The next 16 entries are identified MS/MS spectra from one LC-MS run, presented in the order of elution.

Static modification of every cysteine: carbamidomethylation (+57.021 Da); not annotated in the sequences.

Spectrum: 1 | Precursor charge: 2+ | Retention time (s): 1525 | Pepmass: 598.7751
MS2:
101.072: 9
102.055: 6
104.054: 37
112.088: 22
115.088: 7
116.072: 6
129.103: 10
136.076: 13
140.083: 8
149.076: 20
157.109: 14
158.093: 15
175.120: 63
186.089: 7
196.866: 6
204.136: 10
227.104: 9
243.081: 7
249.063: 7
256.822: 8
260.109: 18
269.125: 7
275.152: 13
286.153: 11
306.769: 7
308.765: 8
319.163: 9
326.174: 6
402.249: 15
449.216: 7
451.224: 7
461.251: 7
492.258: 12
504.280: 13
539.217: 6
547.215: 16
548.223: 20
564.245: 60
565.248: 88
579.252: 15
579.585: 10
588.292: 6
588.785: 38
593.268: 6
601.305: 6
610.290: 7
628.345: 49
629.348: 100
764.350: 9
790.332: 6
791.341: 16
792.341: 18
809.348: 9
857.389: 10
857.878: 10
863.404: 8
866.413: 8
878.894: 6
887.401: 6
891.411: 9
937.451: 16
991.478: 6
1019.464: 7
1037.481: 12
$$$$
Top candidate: MQANAAYQDGK
Match confidence: 90%
Formula: C49H77N15O18S
Calculated mass: 1195.5292 Da
Intensity explained: 15%
Precursor neutral mass: 1195.536 Da
Peaks accounted for: Imm-Q = 101.072, Imm-M = 104.054, y(1)-H2O+ = 129.103, Imm-Y = 136.076, y(2)+ = 204.136, b(2)-NH3+ = 243.081, b(2)+ = 260.109, y(3)+ = 319.163, y(5)-NH3+ = 593.268, y(5)+ = 610.290, y(8)+ = 866.413, y(9)+ = 937.451

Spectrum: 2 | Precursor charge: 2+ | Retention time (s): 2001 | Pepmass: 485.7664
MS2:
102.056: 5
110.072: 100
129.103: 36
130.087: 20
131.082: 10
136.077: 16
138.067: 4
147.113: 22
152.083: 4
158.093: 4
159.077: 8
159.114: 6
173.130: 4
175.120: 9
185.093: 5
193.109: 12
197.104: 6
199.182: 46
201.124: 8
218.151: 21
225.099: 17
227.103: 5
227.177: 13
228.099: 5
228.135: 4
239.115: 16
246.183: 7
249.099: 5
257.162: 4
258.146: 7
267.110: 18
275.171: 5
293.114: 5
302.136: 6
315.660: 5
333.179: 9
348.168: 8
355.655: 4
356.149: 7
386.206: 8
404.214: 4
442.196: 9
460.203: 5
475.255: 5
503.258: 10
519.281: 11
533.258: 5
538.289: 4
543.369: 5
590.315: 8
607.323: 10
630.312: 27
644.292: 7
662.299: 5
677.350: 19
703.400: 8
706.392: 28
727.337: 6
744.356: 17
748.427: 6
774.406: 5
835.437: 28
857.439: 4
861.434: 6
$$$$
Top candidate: LLNPEEQK
Match confidence: 99%
Formula: C42H71N11O15
Calculated mass: 969.5131 Da
Intensity explained: 32%
Precursor neutral mass: 969.518 Da
Peaks accounted for: Imm-E = 102.056, y(1)-H2O+ = 129.103, y(1)-NH3+ = 130.087, y(1)+ = 147.113, a(2)+ = 199.182, b(2)+ = 227.177, y(2)-H2O+ = 257.162, y(2)-NH3+ = 258.146, y(2)+ = 275.171, y(5)++ = 315.660, internal PEE = 356.149, y(3)-H2O+ = 386.206, y(3)+ = 404.214, y(4)+ = 533.258, y(5)+ = 630.312, y(6)-NH3+ = 727.337, y(6)+ = 744.356, y(7)+ = 857.439
Likely interfering peptide: TTKDDTISASVDAK/3 at m/z 484.58, with y(2)+ = 218.151, y(3)+ = 333.179, y(5)+ = 519.281, y(6)+ = 590.315, b(6)+ = 662.299, y(7)+ = 677.350

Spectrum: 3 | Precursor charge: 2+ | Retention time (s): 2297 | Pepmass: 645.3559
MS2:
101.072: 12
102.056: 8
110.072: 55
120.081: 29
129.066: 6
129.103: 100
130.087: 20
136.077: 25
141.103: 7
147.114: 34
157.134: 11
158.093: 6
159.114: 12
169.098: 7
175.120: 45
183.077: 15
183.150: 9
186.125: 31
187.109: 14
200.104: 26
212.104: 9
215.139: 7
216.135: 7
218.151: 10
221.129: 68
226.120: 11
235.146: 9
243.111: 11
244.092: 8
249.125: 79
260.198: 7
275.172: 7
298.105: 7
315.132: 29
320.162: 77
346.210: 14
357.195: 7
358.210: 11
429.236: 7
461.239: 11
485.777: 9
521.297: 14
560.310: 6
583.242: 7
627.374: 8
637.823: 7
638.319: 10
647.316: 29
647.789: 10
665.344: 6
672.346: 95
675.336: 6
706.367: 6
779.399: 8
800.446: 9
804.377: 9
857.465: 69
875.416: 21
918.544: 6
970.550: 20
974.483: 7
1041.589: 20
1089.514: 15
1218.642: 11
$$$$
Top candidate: TFAIGKPNASQR
Match confidence: 99%
Formula: C56H92N18O17
Calculated mass: 1288.6888 Da
Intensity explained: 48%
Precursor neutral mass: 1288.697 Da
Peaks accounted for: Imm-Q = 101.072, Imm-F = 120.081, y(1)-NH3+ = 158.093, y(1)+ = 175.120, internal GK = 186.125, internal PN = 212.104, a(2)+ = 221.129, b(2)+ = 249.125, b(3)+ = 320.162, b(7)++ = 358.210, y(8)++ = 429.236, y(9)++ = 485.777, y(10)++ = 521.297, y(6)+ = 672.346, y(7)+ = 800.446, y(8)+ = 857.465, y(9)+ = 970.550, y(10)+ = 1041.589

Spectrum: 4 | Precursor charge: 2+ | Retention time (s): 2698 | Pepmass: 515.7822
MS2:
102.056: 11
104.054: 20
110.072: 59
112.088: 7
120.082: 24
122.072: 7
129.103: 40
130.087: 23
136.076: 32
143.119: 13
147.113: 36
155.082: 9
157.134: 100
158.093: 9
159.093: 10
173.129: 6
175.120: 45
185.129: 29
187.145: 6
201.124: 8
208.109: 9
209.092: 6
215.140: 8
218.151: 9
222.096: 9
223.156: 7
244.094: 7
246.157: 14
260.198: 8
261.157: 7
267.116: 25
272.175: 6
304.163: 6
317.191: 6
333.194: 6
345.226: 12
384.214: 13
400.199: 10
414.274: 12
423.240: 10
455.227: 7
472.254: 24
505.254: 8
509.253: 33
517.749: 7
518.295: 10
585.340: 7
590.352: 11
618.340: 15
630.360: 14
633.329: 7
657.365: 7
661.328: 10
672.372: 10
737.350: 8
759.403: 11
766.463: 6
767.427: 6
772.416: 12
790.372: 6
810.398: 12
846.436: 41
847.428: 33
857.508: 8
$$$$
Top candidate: ALSSSLPEAR
Match confidence: 99%
Formula: C43H75N13O16
Calculated mass: 1029.5455 Da
Intensity explained: 31%
Precursor neutral mass: 1029.550 Da
Peaks accounted for: Imm-E = 102.056, Imm-R-NH3 = 112.088, a(2)+ = 157.134, y(1)-NH3+ = 158.093, y(1)+ = 175.120, b(2)+ = 185.129, y(2)+ = 246.157, y(4)-NH3+ = 455.227, y(4)+ = 472.254, y(5)+ = 585.340, y(6)+ = 672.372, y(7)+ = 759.403, y(8)+ = 846.436

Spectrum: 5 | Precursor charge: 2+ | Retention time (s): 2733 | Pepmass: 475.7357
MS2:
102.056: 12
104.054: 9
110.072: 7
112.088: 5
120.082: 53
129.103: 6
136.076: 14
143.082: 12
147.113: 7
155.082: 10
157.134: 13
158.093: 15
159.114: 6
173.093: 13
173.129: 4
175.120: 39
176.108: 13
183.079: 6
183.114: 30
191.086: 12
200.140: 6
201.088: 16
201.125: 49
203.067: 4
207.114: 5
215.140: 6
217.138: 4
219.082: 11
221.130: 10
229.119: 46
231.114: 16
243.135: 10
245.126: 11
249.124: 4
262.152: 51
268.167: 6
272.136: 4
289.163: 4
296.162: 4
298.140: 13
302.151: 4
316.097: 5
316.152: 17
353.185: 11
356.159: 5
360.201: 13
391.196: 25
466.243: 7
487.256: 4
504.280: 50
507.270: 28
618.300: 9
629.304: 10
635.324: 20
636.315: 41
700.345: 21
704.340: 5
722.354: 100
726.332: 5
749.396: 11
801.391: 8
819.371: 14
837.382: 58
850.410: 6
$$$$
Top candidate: LDSMLESR
Match confidence: 99%
Formula: C38H67N11O15S
Calculated mass: 949.4539 Da
Intensity explained: 57%
Precursor neutral mass: 949.457 Da
Peaks accounted for: Imm-E = 102.056, Imm-M = 104.054, Imm-R-NH3 = 112.088, y(1)-NH3+ = 158.093, y(1)+ = 175.120, internal SM-CO = 191.086, a(2)+ = 201.125, internal DS = 203.067, internal LE-CO = 215.140, internal SM = 219.082, b(2)+ = 229.119, internal LE = 243.135, y(2)-NH3+ = 245.126, y(2)+ = 262.152, b(3)-H2O+ = 298.140, b(3)+ = 316.152, y(3)+ = 391.196, y(4)-NH3+ = 487.256, y(4)+ = 504.280, y(5)-NH3+ = 618.300, y(5)+ = 635.324, y(6)-H2O+ = 704.340, y(6)+ = 722.354, y(7)-H2O+ = 819.371, y(7)+ = 837.382
Likely interfering peptide: EAIEFANR/2 at m/z 475.24, with b(2)+ = 201.088, y(2)+ = 289.163, y(3)+ = 360.201, y(4)+ = 507.270, y(5)+ = 636.315, y(6)+ = 749.396

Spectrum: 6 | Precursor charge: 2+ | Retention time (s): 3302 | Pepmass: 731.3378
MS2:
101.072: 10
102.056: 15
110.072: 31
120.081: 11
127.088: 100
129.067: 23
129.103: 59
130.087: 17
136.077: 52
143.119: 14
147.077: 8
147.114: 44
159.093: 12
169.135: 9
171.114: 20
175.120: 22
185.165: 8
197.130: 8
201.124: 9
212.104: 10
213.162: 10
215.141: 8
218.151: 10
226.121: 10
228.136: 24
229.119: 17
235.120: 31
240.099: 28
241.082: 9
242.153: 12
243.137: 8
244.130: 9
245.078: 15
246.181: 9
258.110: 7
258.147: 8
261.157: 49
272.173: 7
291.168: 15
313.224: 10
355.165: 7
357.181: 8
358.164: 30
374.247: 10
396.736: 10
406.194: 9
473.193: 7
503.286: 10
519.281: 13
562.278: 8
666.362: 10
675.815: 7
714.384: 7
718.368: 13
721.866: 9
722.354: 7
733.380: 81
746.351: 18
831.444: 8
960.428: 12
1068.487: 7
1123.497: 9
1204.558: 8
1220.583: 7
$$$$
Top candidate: EQEDEIDEEVVK
Match confidence: 90%
Formula: C60H96N14O28
Calculated mass: 1460.6518 Da
Intensity explained: 21%
Precursor neutral mass: 1460.661 Da
Peaks accounted for: Imm-Q = 101.072, a(1)+ = 102.056, y(1)-H2O+ = 129.103, y(1)-NH3+ = 130.087, y(1)+ = 147.114, b(2)-H2O+ = 240.099, b(2)-NH3+ = 241.082, y(2)+ = 246.181, b(2)+ = 258.110, y(6)+ = 718.368, y(7)+ = 831.444, y(10)+ = 1204.558

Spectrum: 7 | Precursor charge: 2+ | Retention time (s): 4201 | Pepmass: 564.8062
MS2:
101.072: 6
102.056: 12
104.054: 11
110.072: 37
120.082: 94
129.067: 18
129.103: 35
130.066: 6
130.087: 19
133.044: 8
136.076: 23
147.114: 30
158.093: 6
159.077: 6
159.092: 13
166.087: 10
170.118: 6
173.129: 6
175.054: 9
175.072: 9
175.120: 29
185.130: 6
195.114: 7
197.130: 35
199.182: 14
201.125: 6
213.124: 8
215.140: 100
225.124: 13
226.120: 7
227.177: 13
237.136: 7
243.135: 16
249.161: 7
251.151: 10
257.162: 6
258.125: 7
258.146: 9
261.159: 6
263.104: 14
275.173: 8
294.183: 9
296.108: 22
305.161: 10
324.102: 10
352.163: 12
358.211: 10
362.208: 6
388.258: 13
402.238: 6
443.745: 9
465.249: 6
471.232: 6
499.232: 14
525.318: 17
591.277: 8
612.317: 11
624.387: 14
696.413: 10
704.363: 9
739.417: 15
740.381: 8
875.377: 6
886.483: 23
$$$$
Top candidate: EIFDVHLQK
Match confidence: 90%
Formula: C52H81N13O15
Calculated mass: 1127.5975 Da
Intensity explained: 58%
Precursor neutral mass: 1127.598 Da
Peaks accounted for: Imm-Q = 101.072, a(1)+ = 102.056, Imm-H = 110.072, Imm-F = 120.082, y(1)-H2O+ = 129.103, y(1)-NH3+ = 130.087, y(1)+ = 147.114, a(2)+ = 215.140, b(2)-H2O+ = 225.124, internal VH = 237.136, b(2)+ = 243.135, internal HL = 251.151, y(2)-H2O+ = 257.162, y(2)-NH3+ = 258.146, internal IF = 261.159, internal FD = 263.104, y(2)+ = 275.173, internal DVH = 352.163, a(3)+ = 362.208, y(3)+ = 388.258, y(7)++ = 443.745, internal DVHL = 465.249, internal FDVH = 499.232, y(4)+ = 525.318, y(5)+ = 624.387, y(6)+ = 739.417, y(7)+ = 886.483

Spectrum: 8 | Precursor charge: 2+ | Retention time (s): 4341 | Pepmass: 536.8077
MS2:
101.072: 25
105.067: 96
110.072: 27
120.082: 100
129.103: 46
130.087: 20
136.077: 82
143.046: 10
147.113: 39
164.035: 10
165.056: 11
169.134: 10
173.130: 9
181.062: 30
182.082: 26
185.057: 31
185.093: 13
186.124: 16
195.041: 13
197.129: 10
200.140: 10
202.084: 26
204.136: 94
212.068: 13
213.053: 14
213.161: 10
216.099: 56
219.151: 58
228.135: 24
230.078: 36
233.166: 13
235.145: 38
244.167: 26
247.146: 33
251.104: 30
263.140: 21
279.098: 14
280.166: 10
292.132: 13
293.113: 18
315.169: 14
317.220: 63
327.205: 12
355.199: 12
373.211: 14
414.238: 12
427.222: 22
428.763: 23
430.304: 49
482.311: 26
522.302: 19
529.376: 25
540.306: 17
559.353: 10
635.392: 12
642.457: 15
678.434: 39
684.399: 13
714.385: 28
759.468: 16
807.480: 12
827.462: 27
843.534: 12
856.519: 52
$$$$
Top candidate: DNSNLVILGK
Match confidence: 99%
Formula: C46H81N13O16
Calculated mass: 1071.5924 Da
Intensity explained: 29%
Precursor neutral mass: 1071.601 Da
Peaks accounted for: y(1)-H2O+ = 129.103, y(1)-NH3+ = 130.087, y(1)+ = 147.113, y(2)-H2O+ = 186.124, a(2)+ = 202.084, y(2)+ = 204.136, b(2)-H2O+ = 212.068, b(2)-NH3+ = 213.053, b(2)+ = 230.078, internal SNL = 315.169, y(3)+ = 317.220, internal NLV = 327.205, internal SNLV = 414.238, y(4)+ = 430.304, y(5)+ = 529.376, y(6)+ = 642.457, y(8)+ = 843.534

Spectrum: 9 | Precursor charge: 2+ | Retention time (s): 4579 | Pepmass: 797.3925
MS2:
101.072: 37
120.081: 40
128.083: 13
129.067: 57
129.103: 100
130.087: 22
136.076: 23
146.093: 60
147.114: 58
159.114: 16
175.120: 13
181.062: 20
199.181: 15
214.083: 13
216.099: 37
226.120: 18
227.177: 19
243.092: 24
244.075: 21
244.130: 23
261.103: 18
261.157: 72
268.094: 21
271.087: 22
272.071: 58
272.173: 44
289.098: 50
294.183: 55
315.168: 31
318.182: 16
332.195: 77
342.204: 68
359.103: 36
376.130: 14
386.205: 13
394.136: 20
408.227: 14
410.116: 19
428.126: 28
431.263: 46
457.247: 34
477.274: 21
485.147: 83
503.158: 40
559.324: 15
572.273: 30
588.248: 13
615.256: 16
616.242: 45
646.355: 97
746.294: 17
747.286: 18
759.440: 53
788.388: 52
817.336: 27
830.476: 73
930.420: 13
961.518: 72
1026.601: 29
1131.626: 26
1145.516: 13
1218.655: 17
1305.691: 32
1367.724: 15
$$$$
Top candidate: QCSSGLMAISQVANK
Match confidence: 99%
Formula: C64H112N20O23S2
Calculated mass: 1592.7651 Da
Intensity explained: 61%
Precursor neutral mass: 1592.770 Da
Peaks accounted for: a(1)+ = 101.072, y(1)-H2O+ = 129.103, y(1)-NH3+ = 130.087, y(1)+ = 147.114, internal SQ = 216.099, y(2)-NH3+ = 244.130, a(2)+ = 261.103, y(2)+ = 261.157, b(2)-H2O+ = 271.087, b(2)-NH3+ = 272.071, b(2)+ = 289.098, y(3)-NH3+ = 315.168, y(3)+ = 332.195, b(3)-NH3+ = 359.103, b(3)+ = 376.130, internal SQVA = 386.205, y(4)+ = 431.263, b(5)-NH3+ = 503.158, y(5)+ = 559.324, b(6)-H2O+ = 615.256, b(6)-NH3+ = 616.242, y(6)+ = 646.355, b(7)-H2O+ = 746.294, b(7)-NH3+ = 747.286, y(7)+ = 759.440, precursor-H2O++ = 788.388, b(8)-H2O+ = 817.336, y(8)+ = 830.476, b(9)-H2O+ = 930.420, y(9)+ = 961.518, y(11)+ = 1131.626, b(11)-H2O+ = 1145.516, y(12)+ = 1218.655, y(13)+ = 1305.691

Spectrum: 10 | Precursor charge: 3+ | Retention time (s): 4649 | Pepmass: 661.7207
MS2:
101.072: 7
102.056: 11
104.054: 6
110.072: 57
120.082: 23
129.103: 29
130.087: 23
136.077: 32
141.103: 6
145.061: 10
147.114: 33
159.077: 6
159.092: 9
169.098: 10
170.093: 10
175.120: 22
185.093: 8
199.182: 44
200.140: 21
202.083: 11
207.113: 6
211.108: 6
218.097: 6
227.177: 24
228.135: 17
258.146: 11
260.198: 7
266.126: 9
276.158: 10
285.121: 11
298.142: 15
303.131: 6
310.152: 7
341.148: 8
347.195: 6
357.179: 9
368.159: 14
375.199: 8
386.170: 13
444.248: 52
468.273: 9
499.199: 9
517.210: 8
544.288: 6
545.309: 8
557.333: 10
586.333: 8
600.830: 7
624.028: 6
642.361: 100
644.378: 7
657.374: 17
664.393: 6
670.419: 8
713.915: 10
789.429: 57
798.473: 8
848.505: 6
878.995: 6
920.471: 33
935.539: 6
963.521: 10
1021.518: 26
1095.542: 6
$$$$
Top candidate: ILTAHQLALSHQLLPAEK
Match confidence: 99%
Formula: C90H151N25O25
Calculated mass: 1982.1313 Da
Intensity explained: 42%
Precursor neutral mass: 1982.140 Da
Peaks accounted for: Imm-Q = 101.072, Imm-E = 102.056, Imm-H = 110.072, y(1)-H2O+ = 129.103, y(1)-NH3+ = 130.087, y(1)+ = 147.114, a(2)+ = 199.182, b(2)+ = 227.177, y(2)-H2O+ = 258.146, y(2)+ = 276.158, internal PAE = 298.142, internal TAH = 310.152, y(3)+ = 347.195, y(4)+ = 444.248, y(8)++ = 468.273, y(5)+ = 557.333, y(16)+++ = 586.333, y(17)+++ = 624.028, b(12)++ = 657.374, y(6)+ = 670.419, b(13)++ = 713.915, y(7)+ = 798.473, b(8)+ = 848.505, y(16)++ = 878.995, y(8)+ = 935.539

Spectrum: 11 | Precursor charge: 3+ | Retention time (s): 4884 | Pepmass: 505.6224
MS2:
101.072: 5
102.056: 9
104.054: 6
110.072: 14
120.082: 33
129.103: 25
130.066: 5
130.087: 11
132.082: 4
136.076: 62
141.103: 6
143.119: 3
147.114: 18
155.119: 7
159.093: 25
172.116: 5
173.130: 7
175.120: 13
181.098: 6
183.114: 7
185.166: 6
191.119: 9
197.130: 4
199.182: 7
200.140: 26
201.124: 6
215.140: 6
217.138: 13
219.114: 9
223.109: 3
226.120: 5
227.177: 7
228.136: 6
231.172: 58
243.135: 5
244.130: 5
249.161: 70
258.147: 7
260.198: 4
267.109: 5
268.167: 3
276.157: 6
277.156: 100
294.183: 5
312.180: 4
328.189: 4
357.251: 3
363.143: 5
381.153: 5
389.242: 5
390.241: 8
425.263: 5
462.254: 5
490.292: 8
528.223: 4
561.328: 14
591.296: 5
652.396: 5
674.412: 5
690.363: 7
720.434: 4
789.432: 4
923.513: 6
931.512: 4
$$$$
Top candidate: NIDKLEQIATLEK
Match confidence: 99%
Formula: C66H115N17O23
Calculated mass: 1513.8352 Da
Intensity explained: 20%
Precursor neutral mass: 1513.845 Da
Peaks accounted for: Imm-Q = 101.072, Imm-E = 102.056, y(1)-H2O+ = 129.103, y(1)-NH3+ = 130.087, y(1)+ = 147.114, a(2)+ = 200.140, b(2)+ = 228.136, y(2)-H2O+ = 258.147, y(2)+ = 276.157, y(3)+ = 389.242, y(4)+ = 490.292, y(5)+ = 561.328, y(6)+ = 674.412, y(8)+ = 931.512

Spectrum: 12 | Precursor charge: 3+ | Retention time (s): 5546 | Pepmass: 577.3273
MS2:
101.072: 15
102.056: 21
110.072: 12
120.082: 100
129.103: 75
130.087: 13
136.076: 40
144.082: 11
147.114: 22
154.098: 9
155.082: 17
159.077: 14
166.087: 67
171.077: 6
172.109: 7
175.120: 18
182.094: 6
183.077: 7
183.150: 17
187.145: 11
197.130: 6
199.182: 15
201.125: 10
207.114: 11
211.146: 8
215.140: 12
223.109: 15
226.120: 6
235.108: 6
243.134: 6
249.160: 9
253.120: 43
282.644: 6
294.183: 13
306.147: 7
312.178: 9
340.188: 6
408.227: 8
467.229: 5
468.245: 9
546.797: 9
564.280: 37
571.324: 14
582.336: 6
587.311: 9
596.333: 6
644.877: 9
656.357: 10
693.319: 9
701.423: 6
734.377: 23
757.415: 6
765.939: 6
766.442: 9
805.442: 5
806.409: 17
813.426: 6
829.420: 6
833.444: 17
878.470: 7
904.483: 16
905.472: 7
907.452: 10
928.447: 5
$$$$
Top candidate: QAELTRPVQSVLNFK
Match confidence: 90%
Formula: C77H128N22O23
Calculated mass: 1728.9523 Da
Intensity explained: 36%
Precursor neutral mass: 1728.960 Da
Peaks accounted for: a(1)+ = 101.072, Imm-E = 102.056, Imm-F = 120.082, y(1)-H2O+ = 129.103, y(1)-NH3+ = 130.087, y(1)+ = 147.114, a(2)+ = 172.109, b(2)-H2O+ = 182.094, b(2)-NH3+ = 183.077, y(2)+ = 294.183, y(3)+ = 408.227, b(10)-H2O++ = 546.797, precursor-H2O+++ = 571.324, b(11)-H2O++ = 596.333, y(11)++ = 644.877, y(12)++ = 701.423, y(13)++ = 765.939, y(13)++ isotope = 766.442

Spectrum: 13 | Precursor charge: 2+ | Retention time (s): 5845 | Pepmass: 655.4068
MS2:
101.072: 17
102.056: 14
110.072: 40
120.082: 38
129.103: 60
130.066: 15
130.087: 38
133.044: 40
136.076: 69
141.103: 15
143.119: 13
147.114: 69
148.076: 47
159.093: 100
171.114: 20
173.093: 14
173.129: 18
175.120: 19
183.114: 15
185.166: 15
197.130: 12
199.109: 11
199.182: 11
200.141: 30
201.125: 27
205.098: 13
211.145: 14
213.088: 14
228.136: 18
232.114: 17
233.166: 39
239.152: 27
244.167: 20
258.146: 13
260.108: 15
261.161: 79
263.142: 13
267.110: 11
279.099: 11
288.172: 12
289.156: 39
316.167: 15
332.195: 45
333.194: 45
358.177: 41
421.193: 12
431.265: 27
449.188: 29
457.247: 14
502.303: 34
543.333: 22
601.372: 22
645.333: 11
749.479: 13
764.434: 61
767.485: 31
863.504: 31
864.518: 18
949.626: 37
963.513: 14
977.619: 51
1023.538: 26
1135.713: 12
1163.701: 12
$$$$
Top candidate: VRPSLLTPLWK
Match confidence: 90%
Formula: C63H104N16O14
Calculated mass: 1308.7918 Da
Intensity explained: 30%
Precursor neutral mass: 1308.799 Da
Peaks accounted for: y(1)-H2O+ = 129.103, y(1)-NH3+ = 130.087, y(1)+ = 147.114, Imm-W = 159.093, b(2)-NH3+ = 239.152, y(2)-NH3+ = 316.167, y(2)+ = 333.194, y(4)+ = 543.333, b(7)+ = 767.485, a(9)+ = 949.626, b(9)+ = 977.619, a(10)+ = 1135.713, b(10)+ = 1163.701

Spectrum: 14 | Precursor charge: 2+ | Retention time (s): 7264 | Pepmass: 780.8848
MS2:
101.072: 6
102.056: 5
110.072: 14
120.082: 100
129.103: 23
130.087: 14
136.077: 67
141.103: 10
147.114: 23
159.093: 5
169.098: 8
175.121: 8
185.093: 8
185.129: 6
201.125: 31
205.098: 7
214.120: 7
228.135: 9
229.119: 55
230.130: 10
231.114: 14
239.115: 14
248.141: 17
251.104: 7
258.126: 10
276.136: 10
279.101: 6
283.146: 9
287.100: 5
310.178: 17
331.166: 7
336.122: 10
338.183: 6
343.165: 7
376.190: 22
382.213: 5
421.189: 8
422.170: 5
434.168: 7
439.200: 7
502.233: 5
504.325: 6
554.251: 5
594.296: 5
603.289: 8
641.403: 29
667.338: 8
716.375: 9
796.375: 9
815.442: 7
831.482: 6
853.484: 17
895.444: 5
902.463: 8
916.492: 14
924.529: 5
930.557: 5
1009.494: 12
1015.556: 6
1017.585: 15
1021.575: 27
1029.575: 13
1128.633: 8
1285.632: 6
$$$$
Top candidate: QFYINVELEDYK
Match confidence: 99%
Formula: C73H105N15O23
Calculated mass: 1559.7508 Da
Intensity explained: 43%
Precursor neutral mass: 1559.755 Da
Peaks accounted for: a(1)+ = 101.072, Imm-E = 102.056, Imm-F = 120.082, y(1)-H2O+ = 129.103, y(1)-NH3+ = 130.087, Imm-Y = 136.077, y(1)+ = 147.114, a(2)+ = 248.141, b(2)-H2O+ = 258.126, b(2)+ = 276.136, y(2)+ = 310.178, internal NVE = 343.165, b(3)-H2O+ = 421.189, b(3)-NH3+ = 422.170, b(3)+ = 439.200, y(4)+ = 554.251, y(5)+ = 667.338, y(6)+ = 796.375, y(7)+ = 895.444, y(8)+ = 1009.494, y(10)+ = 1285.632

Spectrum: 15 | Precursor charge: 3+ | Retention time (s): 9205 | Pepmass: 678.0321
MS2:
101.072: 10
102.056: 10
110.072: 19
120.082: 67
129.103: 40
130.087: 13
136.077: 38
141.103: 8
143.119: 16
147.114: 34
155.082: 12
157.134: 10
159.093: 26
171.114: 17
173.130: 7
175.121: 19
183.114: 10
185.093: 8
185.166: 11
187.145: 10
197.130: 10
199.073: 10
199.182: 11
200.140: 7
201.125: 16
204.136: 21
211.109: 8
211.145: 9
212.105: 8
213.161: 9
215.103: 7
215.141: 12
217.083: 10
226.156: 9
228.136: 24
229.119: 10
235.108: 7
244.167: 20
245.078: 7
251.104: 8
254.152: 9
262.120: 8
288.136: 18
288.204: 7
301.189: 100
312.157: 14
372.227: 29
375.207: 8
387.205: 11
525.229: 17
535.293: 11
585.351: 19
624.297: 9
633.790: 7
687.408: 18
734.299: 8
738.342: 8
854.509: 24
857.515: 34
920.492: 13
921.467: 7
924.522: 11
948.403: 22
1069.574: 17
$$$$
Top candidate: INFDDEVDLIGLTTLAPGK at M+1
Match confidence: 90%
Formula: C91H147N21O31
Calculated mass: 2030.0572 Da
Intensity explained: 43%
Precursor neutral mass: 2031.074 Da (M+1 peak)
Peaks accounted for: Imm-E = 102.056, Imm-F = 120.082, y(1)-H2O+ = 129.103, y(1)-NH3+ = 130.087, y(1)+ = 147.114, a(2)+ = 200.140, y(2)+ = 204.136, b(2)-NH3+ = 211.109, b(2)+ = 228.136, y(3)+ = 301.189, y(4)+ = 372.227, b(3)+ = 375.207, y(7)+ = 687.408, b(6)+ = 734.299, y(9)+ = 857.515, b(8)+ = 948.403

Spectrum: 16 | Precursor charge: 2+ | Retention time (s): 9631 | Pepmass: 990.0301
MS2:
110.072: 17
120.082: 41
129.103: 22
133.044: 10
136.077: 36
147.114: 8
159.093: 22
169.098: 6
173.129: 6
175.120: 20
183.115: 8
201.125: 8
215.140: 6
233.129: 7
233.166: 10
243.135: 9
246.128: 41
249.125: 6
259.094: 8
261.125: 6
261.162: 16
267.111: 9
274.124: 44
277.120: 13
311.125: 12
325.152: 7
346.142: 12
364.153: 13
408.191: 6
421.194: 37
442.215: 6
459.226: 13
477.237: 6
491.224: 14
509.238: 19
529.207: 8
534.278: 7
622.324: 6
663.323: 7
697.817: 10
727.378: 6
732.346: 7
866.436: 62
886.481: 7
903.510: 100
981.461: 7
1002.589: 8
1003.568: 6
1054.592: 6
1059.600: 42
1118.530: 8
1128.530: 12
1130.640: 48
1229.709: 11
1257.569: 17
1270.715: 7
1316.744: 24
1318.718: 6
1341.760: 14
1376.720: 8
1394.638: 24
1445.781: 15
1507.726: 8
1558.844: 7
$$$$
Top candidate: CIFLESVAGVPGSVAGFLR
Match confidence: 99%
Formula: C90H143N23O25S
Calculated mass: 1978.0346 Da
Intensity explained: 50%
Precursor neutral mass: 1978.046 Da
Peaks accounted for: Imm-F = 120.082, a(1)+ = 133.044, y(1)+ = 175.120, internal LE-CO = 215.140, internal IF-CO = 233.166, internal LE = 243.135, a(2)+ = 246.128, internal IF = 261.162, b(2)+ = 274.124, b(3)+ = 421.194, internal FLES = 477.237, b(4)+ = 534.278, b(5)+ = 663.323, b(6)-H2O+ = 732.346, y(9)-NH3+ = 886.481, y(9)+ = 903.510, y(10)+ = 1002.589, y(11)+ = 1059.600, y(12)+ = 1130.640, y(13)+ = 1229.709, y(14)+ = 1316.744, y(15)+ = 1445.781

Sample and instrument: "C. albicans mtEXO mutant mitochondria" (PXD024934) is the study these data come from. Taxonomy: Candida albicans. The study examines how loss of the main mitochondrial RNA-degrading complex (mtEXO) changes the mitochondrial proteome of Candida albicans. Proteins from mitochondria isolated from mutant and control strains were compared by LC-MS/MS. Sample conditions: material: isolated mitochondria; extract: FASP trypsin digest. Proteolysis was carried out with trypsin. Spectra were acquired by HCD fragmentation; the instrument was LTQ Orbitrap Elite.